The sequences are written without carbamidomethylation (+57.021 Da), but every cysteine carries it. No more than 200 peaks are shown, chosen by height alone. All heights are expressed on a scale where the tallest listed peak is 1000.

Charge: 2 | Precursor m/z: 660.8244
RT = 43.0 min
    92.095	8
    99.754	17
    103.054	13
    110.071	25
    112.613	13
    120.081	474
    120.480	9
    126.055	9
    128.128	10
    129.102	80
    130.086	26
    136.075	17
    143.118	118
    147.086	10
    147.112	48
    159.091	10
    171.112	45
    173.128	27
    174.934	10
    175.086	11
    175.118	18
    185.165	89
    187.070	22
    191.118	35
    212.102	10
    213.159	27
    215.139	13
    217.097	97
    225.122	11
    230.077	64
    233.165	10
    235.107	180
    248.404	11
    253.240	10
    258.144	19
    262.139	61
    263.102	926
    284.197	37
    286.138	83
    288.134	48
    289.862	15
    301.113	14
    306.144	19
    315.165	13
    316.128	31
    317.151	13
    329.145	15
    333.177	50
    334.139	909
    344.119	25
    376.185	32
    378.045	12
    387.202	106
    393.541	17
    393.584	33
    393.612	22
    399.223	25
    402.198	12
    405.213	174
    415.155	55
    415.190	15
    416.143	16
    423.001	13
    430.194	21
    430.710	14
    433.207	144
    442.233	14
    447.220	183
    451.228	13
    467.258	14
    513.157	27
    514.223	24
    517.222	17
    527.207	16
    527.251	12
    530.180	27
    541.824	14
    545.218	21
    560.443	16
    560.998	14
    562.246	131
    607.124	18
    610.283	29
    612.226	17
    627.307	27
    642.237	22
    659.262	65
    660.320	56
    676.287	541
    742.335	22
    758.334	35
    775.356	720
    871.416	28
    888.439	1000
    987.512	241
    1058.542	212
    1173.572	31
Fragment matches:
imm. F: 120.081
y1-18: 129.102
y1-17: 130.086
internal AV-28: 143.118
y1: 147.112
internal AV: 171.112
internal VI-28: 185.165
internal DA: 187.070
internal VI: 213.159
internal ND: 230.077
a2: 235.107
y2: 262.139
b2: 263.102
internal AVI: 284.197
internal DAV: 286.138
internal DNA: 301.113
a3: 306.144
y3-18: 315.165
b3-18: 316.128
internal VND: 329.145
y3: 333.177
b3: 334.139
internal NDN: 344.119
internal DAVI: 399.223
a4: 405.213
internal NDNA: 415.155
internal DNAD: 416.143
y4-17: 430.194
b4: 433.207
y4: 447.220
y5-17: 545.218
y5: 562.246
y6: 676.287
y7-17: 758.334
y7: 775.356
y8-17: 871.416
y8: 888.439
y9: 987.512
y10: 1058.542
y11: 1173.572
Top hit: FDAVIVNDNADK, almost certain
PTMs: none; Formula: C57H89N15O21; Precursor mass error: -1.1 ppm; Explained intensity: 85%; Bonds covered: 11 of 11; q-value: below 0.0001; Source protein: guanylate kinase (A0A3Q0KMR2); Location: 170-181; Protein's organism: Schistosoma mansoni; Measured neutral mass: 1319.634 Da

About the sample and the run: Material from Schistosoma mansoni was analysed. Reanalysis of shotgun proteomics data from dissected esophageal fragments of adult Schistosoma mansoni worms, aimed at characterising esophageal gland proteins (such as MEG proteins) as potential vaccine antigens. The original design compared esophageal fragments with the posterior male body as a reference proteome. Experimental condition: material: esophageal fragment of adult worm; time: adult, 45 days after mouse infection. The protease here was trypsin. Data acquired on Q Exactive HF.